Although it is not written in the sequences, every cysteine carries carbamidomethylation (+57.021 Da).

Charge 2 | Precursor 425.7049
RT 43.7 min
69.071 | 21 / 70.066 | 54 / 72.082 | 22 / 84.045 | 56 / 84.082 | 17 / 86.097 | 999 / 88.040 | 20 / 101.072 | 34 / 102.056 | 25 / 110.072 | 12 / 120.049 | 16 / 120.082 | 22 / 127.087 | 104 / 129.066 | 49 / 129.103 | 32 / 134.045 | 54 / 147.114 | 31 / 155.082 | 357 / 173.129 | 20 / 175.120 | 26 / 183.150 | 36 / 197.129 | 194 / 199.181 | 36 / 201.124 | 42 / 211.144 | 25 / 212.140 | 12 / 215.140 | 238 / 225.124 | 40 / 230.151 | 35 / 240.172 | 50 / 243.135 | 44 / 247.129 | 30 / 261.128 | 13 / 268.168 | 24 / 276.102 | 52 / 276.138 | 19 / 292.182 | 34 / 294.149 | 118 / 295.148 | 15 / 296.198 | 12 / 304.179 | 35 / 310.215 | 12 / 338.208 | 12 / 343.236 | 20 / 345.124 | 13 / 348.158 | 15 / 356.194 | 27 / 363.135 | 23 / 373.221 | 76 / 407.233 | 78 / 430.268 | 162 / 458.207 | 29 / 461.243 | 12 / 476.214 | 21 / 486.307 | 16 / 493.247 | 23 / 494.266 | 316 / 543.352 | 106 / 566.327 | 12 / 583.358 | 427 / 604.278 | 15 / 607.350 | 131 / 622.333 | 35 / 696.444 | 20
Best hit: M(ox)QSLQLD
Estimated confidence: 55%
Marked peaks: 86.097: imm. L/I; 84.045: imm. Q-NH3; 134.045: y1; 276.102: b2; 101.072: imm. Q; 247.129: y2; 458.207: b4-H2O; 363.135: b3; 476.214: b4; 88.040: imm. D; 120.049: a1; 604.278: b5; 345.124: b3-H2O

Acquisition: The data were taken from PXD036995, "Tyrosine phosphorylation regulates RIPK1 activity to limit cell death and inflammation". Organism: Homo sapiens. Protease for the digest: trypsin. The fragmentation method was HCD, and the measurements were made on Orbitrap Fusion.